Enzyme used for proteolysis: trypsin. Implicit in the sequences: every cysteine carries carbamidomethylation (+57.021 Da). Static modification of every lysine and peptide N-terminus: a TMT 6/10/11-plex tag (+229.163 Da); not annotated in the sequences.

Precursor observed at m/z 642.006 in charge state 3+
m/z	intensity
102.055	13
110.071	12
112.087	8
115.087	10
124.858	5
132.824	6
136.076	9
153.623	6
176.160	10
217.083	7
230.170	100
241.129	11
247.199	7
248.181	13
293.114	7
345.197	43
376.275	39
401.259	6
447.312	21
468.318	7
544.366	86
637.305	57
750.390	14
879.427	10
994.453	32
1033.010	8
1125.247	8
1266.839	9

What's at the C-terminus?
Lysine, symbol K.

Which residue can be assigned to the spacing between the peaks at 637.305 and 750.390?
Spacing 113.085 -> leucine or isoleucine (L/I), residue mass 113.084.

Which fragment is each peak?
y1 (376.275), y2 (447.312), y3 (544.366), y5(2+) (401.259), b1 (345.197), b3 (637.305), b4 (750.390), b5 (879.427), b6 (994.453), internal YE (293.114), imm E (102.055), imm R-NH3 (112.087), imm Y (136.076), cleaved tag (230.170)

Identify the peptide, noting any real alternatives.
* DYELEDETRPAK 0.99

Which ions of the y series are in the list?
y1, y2, y3 and y5.

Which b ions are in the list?
b1, b3, b4, b5 and b6.

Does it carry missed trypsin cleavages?
No missed sites.